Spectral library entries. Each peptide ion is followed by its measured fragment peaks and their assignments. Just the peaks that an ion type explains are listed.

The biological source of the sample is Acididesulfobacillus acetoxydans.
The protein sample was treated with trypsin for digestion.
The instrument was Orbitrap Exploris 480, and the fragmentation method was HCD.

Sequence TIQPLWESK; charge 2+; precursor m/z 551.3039
1. 101.07; 0.35 imm Q
2. 102.06; 0.10 imm E
3. 129.10; 0.17 y1-H2O
4. 147.11; 0.09 y1
5. 159.09; 0.11 imm W
6. 187.15; 1.00 a2
7. 215.14; 0.20 b2
8. 234.15; 0.15 y2
9. 343.20; 0.08 b3
10. 363.19; 0.08 y3
11. 435.23; 0.23 y7-H2O(2+)
12. 526.27; 0.08 internal-PLWE
13. 549.27; 0.17 y4
14. 662.36; 0.12 y5
15. 759.41; 0.64 y6
16. 869.46; 0.12 y7-H2O
17. 870.44; 0.41 y7-NH3
18. 887.47; 0.11 y7
Probability correct: 99%